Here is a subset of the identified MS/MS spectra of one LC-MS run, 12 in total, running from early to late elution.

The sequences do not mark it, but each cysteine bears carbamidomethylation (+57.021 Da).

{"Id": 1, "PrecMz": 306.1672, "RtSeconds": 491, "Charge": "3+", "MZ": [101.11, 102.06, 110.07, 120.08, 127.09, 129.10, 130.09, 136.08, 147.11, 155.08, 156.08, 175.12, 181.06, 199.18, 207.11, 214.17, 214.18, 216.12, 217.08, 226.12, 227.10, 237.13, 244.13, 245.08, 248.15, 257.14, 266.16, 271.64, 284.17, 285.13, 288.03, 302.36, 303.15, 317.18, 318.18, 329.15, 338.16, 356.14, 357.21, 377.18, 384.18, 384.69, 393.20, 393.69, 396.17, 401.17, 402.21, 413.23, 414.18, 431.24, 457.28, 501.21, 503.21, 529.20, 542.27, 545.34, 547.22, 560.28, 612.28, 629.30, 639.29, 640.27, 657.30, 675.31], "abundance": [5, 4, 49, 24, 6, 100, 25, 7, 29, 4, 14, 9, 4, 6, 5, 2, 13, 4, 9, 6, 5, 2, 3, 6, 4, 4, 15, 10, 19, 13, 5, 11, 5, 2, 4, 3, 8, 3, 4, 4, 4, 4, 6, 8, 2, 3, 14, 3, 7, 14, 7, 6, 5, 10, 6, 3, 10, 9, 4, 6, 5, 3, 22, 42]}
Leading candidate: IKDEFHK
Chance of being right: 99%
Lower-ranked matches: none close
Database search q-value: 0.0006
Precursor neutral mass: 915.480 Da
Fragment annotation: y1 at 147.11 | y2 at 284.17 | y3 at 431.24 | y3 2+ at 216.12 | y4 at 560.28 | y5 at 675.31 | y5 2+ at 338.16 | y6 2+ at 402.21 | b3 at 357.21 | y1-H2O at 129.10 | y1-NH3 at 130.09 | y2-H2O at 266.16 | y3-H2O at 413.23 | y4-H2O at 542.27 | y4-H2O 2+ at 271.64 | y5-H2O at 657.30 | y5-H2O 2+ at 329.15 | y6-H2O 2+ at 393.20 | y6-NH3 2+ at 393.69 | b6-NH3 2+ at 377.18 | internal DE-CO at 217.08 | internal KD at 244.13 | internal DE at 245.08 | internal FH-CO at 257.14 | internal FH at 285.13 | internal EFH-H2O at 396.17 | internal EFH at 414.18 | internal DEFH at 529.20 | Imm-K at 101.11 | Imm-E at 102.06 | Imm-H at 110.07 | Imm-F at 120.08

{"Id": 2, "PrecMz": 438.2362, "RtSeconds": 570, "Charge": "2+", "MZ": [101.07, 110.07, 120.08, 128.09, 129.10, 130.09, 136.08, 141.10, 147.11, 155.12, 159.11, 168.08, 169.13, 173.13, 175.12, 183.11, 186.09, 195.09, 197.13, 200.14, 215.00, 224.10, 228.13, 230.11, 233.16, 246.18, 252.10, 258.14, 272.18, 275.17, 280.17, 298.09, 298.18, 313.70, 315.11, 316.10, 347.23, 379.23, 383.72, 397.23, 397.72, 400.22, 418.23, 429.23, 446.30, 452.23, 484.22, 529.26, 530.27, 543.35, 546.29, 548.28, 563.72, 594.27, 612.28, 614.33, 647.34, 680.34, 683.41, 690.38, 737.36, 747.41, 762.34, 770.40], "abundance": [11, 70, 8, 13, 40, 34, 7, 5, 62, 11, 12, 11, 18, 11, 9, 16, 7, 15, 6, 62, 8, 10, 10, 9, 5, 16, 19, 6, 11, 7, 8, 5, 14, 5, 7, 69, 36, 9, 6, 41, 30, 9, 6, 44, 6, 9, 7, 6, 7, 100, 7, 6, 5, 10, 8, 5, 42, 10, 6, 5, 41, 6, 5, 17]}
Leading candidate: QGM[Oxidation]PVTVK
Chance of being right: 99%
Lower-ranked matches: none close
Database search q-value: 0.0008
Precursor neutral mass: 874.458 Da
Fragment annotation: y1 at 147.11 | y2 at 246.18 | y3 at 347.23 | y4 at 446.30 | y5 at 543.35 | y5 2+ at 272.18 | y6 at 690.38 | y7 at 747.41 | b2 at 186.09 | y1-H2O at 129.10 | y1-NH3 at 130.09 | y7-CH4SO at 683.41 | b2-H2O at 168.08 | b3-H2O at 315.11 | b3-NH3 at 316.10 | b6-H2O at 612.28 | a1 at 101.07 | p-H2O 2+ at 429.23 | internal PVT-H2O at 280.17 | internal PVT at 298.18

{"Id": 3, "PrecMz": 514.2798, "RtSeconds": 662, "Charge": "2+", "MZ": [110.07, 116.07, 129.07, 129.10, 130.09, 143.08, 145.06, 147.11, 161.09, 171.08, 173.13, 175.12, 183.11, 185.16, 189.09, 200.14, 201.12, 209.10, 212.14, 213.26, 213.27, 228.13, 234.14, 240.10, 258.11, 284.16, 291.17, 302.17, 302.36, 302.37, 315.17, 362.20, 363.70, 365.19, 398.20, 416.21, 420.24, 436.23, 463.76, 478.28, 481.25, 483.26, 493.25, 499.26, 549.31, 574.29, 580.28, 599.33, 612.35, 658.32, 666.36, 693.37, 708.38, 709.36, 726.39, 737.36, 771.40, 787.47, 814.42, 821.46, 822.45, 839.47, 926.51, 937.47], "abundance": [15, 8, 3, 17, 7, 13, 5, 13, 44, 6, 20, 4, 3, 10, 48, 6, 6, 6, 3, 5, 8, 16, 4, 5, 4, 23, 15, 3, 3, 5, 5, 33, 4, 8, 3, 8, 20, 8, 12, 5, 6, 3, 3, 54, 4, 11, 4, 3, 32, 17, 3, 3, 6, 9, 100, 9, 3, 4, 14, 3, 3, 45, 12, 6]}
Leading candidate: TSINIHAGSK
Chance of being right: 99%
Lower-ranked matches: none close
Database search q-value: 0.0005
Precursor neutral mass: 1026.545 Da
Fragment annotation: y1 at 147.11 | y2 at 234.14 | y3 at 291.17 | y4 at 362.20 | y5 at 499.26 | y6 at 612.35 | y7 at 726.39 | y7 2+ at 363.70 | y8 at 839.47 | y8 2+ at 420.24 | y9 at 926.51 | y9 2+ at 463.76 | b2 at 189.09 | b3 at 302.17 | b4 at 416.21 | b6 at 666.36 | y1-H2O at 129.10 | y1-NH3 at 130.09 | y5-H2O at 481.25 | y7-H2O at 708.38 | y7-NH3 at 709.36 | y8-H2O at 821.46 | y8-NH3 at 822.45 | b2-H2O at 171.08 | b3-H2O at 284.16 | b4-H2O at 398.20 | a2 at 161.09 | internal AG at 129.07 | internal GS at 145.06 | internal SI-CO at 173.13 | internal SI-H2O at 183.11 | internal IN-CO at 200.14 | internal SI at 201.12 | internal HA at 209.10 | internal IN at 228.13 | internal SIN at 315.17 | internal NIH at 365.19 | internal NIHA at 436.23 | internal INIH at 478.28 | Imm-H at 110.07

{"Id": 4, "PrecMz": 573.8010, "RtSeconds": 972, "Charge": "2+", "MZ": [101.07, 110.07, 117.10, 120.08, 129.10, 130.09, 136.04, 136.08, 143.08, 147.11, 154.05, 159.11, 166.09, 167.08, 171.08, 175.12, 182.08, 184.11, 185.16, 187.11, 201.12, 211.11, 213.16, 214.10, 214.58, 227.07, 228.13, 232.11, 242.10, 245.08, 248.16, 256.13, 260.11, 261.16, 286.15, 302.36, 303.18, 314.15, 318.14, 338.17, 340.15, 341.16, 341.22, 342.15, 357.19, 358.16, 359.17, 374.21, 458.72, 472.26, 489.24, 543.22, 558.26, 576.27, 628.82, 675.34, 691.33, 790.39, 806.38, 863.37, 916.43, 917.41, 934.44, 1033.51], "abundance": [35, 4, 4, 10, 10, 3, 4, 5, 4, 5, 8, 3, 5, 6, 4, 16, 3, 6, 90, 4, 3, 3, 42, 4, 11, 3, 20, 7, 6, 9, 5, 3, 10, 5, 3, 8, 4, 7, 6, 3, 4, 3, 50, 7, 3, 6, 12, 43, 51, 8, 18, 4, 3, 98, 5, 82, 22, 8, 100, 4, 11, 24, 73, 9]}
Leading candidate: IVQMVSDAQR
Chance of being right: 99%
Lower-ranked matches: none close
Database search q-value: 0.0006
From protein: Copper-exporting P-type ATPase (copA, Q5ZWR1)
Precursor neutral mass: 1145.587 Da
Fragment annotation: y1 at 175.12 | y2 at 303.18 | y3 at 374.21 | y4 at 489.24 | y5 at 576.27 | y6 at 675.34 | y6 2+ at 338.17 | y7 at 806.38 | y8 at 934.44 | y9 at 1033.51 | b2 at 213.16 | b3 at 341.22 | b4 at 472.26 | y2-NH3 at 286.15 | y3-NH3 at 357.19 | y5-H2O at 558.26 | y8-H2O at 916.43 | y8-NH3 at 917.41 | y8-H2O 2+ at 458.72 | a2 at 185.16 | internal VS-CO at 159.11 | internal VS at 187.11 | internal VQ at 228.13 | internal QM-CO at 232.11 | internal QM at 260.11 | internal VQM at 359.17 | Imm-Q at 101.07

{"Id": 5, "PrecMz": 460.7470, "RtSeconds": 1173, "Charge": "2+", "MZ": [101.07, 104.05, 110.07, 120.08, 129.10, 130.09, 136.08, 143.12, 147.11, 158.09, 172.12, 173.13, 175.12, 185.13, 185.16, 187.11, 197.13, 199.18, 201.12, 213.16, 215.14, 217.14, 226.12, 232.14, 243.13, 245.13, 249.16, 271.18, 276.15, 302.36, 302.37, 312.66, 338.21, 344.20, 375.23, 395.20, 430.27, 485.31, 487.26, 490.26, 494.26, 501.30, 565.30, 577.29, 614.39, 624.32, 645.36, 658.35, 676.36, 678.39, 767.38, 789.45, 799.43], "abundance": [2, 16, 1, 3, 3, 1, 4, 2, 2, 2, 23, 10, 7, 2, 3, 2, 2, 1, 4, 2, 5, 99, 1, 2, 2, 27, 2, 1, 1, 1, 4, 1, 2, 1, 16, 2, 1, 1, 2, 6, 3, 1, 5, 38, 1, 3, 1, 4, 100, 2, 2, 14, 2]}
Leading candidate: MIVSDSIR
Chance of being right: 99%
Lower-ranked matches: none close
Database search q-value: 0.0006
Precursor neutral mass: 919.479 Da
Fragment annotation: y1 at 175.12 | y3 at 375.23 | y4 at 490.26 | y5 at 577.29 | y6 at 676.36 | y7 at 789.45 | b2 at 245.13 | b3 at 344.20 | y1-NH3 at 158.09 | y2-NH3 at 271.18 | y6-H2O at 658.35 | a2 at 217.14 | internal SI-CO at 173.13 | internal IV-CO at 185.16 | internal VS at 187.11 | internal SI at 201.12 | internal IV at 213.16 | Imm-M at 104.05

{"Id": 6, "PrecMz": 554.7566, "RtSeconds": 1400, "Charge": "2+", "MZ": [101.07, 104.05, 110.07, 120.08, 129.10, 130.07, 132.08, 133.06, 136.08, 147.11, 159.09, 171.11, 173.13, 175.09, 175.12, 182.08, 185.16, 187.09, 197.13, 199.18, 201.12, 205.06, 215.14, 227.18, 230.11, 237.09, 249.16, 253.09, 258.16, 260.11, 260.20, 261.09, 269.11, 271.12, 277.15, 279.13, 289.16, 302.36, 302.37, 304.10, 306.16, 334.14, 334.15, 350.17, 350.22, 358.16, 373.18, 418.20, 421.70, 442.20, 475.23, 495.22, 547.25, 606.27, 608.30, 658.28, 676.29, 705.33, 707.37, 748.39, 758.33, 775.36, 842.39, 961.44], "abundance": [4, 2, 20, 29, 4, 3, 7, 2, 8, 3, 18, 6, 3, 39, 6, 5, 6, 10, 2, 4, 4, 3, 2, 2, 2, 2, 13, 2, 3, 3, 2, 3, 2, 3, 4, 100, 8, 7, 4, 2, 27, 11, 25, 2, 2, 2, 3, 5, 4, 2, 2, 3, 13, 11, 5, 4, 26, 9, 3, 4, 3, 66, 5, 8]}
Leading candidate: FWVEEENR
Chance of being right: 99%
Lower-ranked matches: none close
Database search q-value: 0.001
From protein: Large ribosomal subunit protein bL28 (rpmB, Q5ZY93)
Precursor neutral mass: 1107.499 Da
Fragment annotation: y1 at 175.12 | y2 at 289.16 | y3 at 418.20 | y4 at 547.25 | y5 at 676.29 | y6 at 775.36 | y7 at 961.44 | b2 at 334.15 | y5-H2O at 658.28 | y6-NH3 at 758.33 | a2 at 306.16 | internal VEE at 358.16 | Imm-F at 120.08 | Imm-W at 159.09

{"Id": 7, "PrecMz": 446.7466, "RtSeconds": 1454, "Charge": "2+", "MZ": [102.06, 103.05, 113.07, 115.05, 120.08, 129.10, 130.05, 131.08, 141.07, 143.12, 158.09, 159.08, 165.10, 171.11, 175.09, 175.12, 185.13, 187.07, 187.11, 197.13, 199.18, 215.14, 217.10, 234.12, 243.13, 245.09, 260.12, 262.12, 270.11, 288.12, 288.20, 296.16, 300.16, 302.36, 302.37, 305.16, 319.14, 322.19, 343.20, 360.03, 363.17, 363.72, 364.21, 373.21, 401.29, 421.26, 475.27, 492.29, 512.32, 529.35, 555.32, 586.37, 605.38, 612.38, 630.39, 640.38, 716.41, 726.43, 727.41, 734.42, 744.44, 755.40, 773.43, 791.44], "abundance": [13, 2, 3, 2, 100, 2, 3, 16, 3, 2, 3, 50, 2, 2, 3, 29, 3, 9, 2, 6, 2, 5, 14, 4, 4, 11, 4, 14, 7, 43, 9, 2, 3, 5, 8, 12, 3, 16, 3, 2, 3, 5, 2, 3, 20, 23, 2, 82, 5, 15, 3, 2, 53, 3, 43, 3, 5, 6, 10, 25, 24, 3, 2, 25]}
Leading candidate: TGEIAVFR
Chance of being right: 99%
Lower-ranked matches: none close
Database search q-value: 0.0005
From protein: Signal peptidase I (lepB-1, Q5ZUD3)
Precursor neutral mass: 891.479 Da
Fragment annotation: y1 at 175.12 | y2 at 322.19 | y3 at 421.26 | y4 at 492.29 | y5 at 605.38 | y6 at 734.42 | y7 at 791.44 | b2 at 159.08 | b3 at 288.12 | y1-NH3 at 158.09 | y2-NH3 at 305.16 | y4-NH3 at 475.27 | y6-H2O at 716.41 | y7-H2O at 773.43 | b2-H2O at 141.07 | b3-H2O at 270.11 | a2 at 131.08 | a3 at 260.12 | internal AV-CO at 143.12 | internal AV at 171.11 | internal IA at 185.13 | internal GE at 187.07 | internal EI-CO at 215.14 | internal EI at 243.13 | internal GEI at 300.16 | Imm-E at 102.06 | Imm-F at 120.08

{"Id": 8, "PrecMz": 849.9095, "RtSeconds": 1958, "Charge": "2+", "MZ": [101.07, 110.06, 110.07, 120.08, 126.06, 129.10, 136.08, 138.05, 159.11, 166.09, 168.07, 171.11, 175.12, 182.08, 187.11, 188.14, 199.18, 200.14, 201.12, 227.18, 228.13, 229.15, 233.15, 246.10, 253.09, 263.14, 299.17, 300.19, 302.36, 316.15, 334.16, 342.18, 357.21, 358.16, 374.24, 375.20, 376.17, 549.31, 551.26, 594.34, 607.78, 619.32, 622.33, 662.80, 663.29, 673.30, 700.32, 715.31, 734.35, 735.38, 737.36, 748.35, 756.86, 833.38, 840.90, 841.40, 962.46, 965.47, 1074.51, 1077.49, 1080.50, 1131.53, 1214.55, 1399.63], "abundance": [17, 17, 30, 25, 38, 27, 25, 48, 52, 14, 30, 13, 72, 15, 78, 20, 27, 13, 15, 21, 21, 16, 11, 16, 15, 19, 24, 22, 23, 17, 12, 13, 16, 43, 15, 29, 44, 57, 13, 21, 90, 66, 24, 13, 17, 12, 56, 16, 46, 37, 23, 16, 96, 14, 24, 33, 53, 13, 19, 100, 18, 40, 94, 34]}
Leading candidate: SVLGQHDLDDMLAER
Chance of being right: 99%
Lower-ranked matches: none close
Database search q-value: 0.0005
Precursor neutral mass: 1697.804 Da
Fragment annotation: y1 at 175.12 | y3 at 375.20 | y5 at 619.32 | y6 at 734.35 | y8 at 962.46 | y9 at 1077.49 | y10 at 1214.55 | y10 2+ at 607.78 | y12 at 1399.63 | y12 2+ at 700.32 | y13 2+ at 756.86 | b2 at 187.11 | b3 at 300.19 | b4 at 357.21 | b6 at 622.33 | b7 at 737.36 | b9 at 965.47 | b10 at 1080.50 | y11-NH3 2+ at 663.29 | y13-NH3 2+ at 748.35 | a2 at 159.11 | a6 at 594.34 | p-H2O 2+ at 840.90 | p-NH3 2+ at 841.40 | internal LG at 171.11 | internal HD at 253.09 | internal LGQ at 299.17 | Imm-Q at 101.07 | Imm-H at 110.07

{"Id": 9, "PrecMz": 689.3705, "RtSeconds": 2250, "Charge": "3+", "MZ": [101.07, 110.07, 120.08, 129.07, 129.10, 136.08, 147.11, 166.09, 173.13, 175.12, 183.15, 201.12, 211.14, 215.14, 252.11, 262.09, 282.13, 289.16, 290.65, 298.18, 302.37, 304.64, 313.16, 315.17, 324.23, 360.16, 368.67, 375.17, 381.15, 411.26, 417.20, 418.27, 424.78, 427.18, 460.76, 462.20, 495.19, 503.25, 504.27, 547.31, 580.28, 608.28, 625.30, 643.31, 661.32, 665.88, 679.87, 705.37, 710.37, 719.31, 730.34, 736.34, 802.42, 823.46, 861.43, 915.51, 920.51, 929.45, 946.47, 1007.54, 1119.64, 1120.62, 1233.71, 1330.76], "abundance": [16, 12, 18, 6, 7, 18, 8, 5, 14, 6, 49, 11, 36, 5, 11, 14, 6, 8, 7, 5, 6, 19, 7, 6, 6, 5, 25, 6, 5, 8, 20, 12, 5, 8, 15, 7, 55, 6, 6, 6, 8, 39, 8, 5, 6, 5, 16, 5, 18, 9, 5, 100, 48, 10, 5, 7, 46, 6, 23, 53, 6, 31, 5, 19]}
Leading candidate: HNENIQPLISPLYESAIK
Chance of being right: 99%
Lower-ranked matches: none close
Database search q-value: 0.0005
Precursor neutral mass: 2065.090 Da
Fragment annotation: y1 at 147.11 | y4 at 418.27 | y5 at 547.31 | y6 at 710.37 | y7 at 823.46 | y8 at 920.51 | y8 2+ at 460.76 | y9 at 1007.54 | y9 2+ at 504.27 | y10 at 1120.62 | y11 at 1233.71 | y12 at 1330.76 | y12 2+ at 665.88 | b2 at 252.11 | b3 at 381.15 | b4 at 495.19 | b5 at 608.28 | b5 2+ at 304.64 | b6 at 736.34 | b6 2+ at 368.67 | b7 2+ at 417.20 | b8 at 946.47 | y1-H2O at 129.10 | y4-NH3 2+ at 201.12 | b6-NH3 at 719.31 | b6-NH3 2+ at 360.16 | b8-NH3 at 929.45 | a5 at 580.28 | internal PL-CO at 183.15 | internal PL at 211.14 | internal ISP at 298.18 | internal PLI at 324.23 | internal PLIS at 411.26 | internal PLYE at 503.25 | internal PLYESA at 661.32 | Imm-Q at 101.07 | Imm-H at 110.07 | Imm-Y at 136.08

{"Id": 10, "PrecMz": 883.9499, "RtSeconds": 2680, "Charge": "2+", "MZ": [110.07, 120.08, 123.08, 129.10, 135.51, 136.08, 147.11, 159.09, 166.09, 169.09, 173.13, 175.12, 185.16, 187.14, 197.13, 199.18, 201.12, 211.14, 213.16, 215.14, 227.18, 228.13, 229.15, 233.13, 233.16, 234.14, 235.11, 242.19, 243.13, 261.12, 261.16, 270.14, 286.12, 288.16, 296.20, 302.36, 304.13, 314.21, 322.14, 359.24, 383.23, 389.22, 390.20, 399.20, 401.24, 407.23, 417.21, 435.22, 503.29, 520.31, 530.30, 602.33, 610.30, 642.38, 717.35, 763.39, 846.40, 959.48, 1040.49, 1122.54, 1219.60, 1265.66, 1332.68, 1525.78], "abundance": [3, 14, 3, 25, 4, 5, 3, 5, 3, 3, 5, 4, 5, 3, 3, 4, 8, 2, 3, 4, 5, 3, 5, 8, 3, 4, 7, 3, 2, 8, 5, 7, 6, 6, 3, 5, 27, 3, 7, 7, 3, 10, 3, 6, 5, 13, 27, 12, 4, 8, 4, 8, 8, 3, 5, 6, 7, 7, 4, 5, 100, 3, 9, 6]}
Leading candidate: FSSIIPYIEDQDLAR
Chance of being right: 99%
Lower-ranked matches: none close
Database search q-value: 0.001
Precursor neutral mass: 1765.885 Da
Fragment annotation: y1 at 175.12 | y3 at 359.24 | y5 at 602.33 | y6 at 717.35 | y7 at 846.40 | y8 at 959.48 | y9 at 1122.54 | y10 at 1219.60 | y10 2+ at 610.30 | y11 at 1332.68 | b2 at 235.11 | b3 at 322.14 | b4 at 435.22 | b3-H2O at 304.13 | b4-H2O at 417.21 | b5-H2O at 530.30 | a4 at 407.23 | internal SI-CO at 173.13 | internal II-CO at 199.18 | internal SI at 201.12 | internal IP at 211.14 | internal IE-CO at 215.14 | internal II at 227.18 | internal PY-CO at 233.13 | internal IE at 243.13 | internal PY at 261.12 | internal SSI-H2O at 270.14 | internal SSI at 288.16 | internal SII-H2O at 296.20 | internal SII at 314.21 | internal SSII at 401.24 | Imm-F at 120.08 | Imm-Y at 136.08

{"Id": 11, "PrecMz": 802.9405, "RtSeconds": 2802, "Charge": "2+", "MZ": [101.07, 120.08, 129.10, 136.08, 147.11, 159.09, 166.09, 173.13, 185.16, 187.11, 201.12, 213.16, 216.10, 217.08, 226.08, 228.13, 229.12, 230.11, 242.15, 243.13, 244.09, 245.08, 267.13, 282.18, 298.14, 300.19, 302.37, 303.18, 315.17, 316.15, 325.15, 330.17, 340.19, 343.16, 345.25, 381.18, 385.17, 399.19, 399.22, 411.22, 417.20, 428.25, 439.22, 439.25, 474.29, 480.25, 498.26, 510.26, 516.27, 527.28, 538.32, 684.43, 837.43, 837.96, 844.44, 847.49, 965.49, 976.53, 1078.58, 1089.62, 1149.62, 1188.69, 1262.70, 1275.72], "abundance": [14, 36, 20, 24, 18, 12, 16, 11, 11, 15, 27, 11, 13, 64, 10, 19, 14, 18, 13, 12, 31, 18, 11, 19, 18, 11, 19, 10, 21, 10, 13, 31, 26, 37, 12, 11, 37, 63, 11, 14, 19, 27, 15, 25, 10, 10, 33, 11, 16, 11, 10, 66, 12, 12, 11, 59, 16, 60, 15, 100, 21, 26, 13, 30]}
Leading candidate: TDLSVIEYPLEVVK
Chance of being right: 99%
Lower-ranked matches: none close
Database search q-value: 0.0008
Precursor neutral mass: 1603.866 Da
Fragment annotation: y1 at 147.11 | y3 at 345.25 | y4 at 474.29 | y6 at 684.43 | y7 at 847.49 | y8 at 976.53 | y9 at 1089.62 | y10 at 1188.69 | y11 at 1275.72 | b2 at 217.08 | b3 at 330.17 | b4 at 417.20 | b5 at 516.27 | y1-H2O at 129.10 | b4-H2O at 399.19 | b5-H2O at 498.26 | internal LS-CO at 173.13 | internal VI-CO at 185.16 | internal SV at 187.11 | internal LS at 201.12 | internal VI at 213.16 | internal DL at 229.12 | internal IE at 243.13 | internal LSV-H2O at 282.18 | internal DLS-H2O at 298.14 | internal LSV at 300.19 | internal DLS at 316.15 | internal PLE at 340.19 | internal PLEV at 439.25 | internal PLEVV at 538.32 | Imm-Y at 136.08

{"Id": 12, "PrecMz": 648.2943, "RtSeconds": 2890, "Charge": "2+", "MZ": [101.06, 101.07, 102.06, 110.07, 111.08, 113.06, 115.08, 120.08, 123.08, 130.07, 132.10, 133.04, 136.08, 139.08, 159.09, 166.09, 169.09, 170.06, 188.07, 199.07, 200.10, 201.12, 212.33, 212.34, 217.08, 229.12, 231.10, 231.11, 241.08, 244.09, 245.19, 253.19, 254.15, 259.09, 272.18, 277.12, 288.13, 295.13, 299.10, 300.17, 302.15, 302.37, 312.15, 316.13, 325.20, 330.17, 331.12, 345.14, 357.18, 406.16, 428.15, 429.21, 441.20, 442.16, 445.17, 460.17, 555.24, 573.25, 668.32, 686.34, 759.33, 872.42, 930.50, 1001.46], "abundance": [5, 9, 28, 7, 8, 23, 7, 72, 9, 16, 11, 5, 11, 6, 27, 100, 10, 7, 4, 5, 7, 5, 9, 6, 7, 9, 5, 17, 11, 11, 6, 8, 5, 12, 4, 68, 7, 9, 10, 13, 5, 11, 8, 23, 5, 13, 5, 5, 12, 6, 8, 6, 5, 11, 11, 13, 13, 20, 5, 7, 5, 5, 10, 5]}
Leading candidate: IDQSEIWEEF
Chance of being right: 99%
Lower-ranked matches: none close
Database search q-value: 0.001
Precursor neutral mass: 1294.574 Da
Fragment annotation: y1 at 166.09 | y2 at 295.13 | b2 at 229.12 | b3 at 357.18 | b5 at 573.25 | b6 at 686.34 | b7 at 872.42 | b8 at 1001.46 | y2-H2O at 277.12 | y3-H2O at 406.16 | b5-H2O at 555.24 | b6-H2O at 668.32 | a2 at 201.12 | internal SE-H2O at 199.07 | internal SE at 217.08 | internal EE-CO at 231.10 | internal EE-H2O at 241.08 | internal DQ at 244.09 | internal EE at 259.09 | internal IW-CO at 272.18 | internal WE-CO at 288.13 | internal IW at 300.17 | internal SEI-H2O at 312.15 | internal WE at 316.13 | internal SEI at 330.17 | internal DQS at 331.12 | internal QSE at 345.14 | internal EIW at 429.21 | internal WEE at 445.17 | internal DQSE at 460.17 | Imm-Q at 101.07 | Imm-E at 102.06 | Imm-F at 120.08 | Imm-W at 159.09

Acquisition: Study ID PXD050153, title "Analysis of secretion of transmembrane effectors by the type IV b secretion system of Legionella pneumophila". The sample was obtained from Legionella pneumophila. Sucrose gradient membrane fractionation into 12 fractions, optional 8 M urea extraction, SDS-PAGE, in-gel trypsin/chymotrypsin digestion; Easy-nLC 1200 reversed phase 57 or 87 min gradient, Q Exactive HF data-dependent HCD. Protease used: trypsin. Dissociation method: HCD.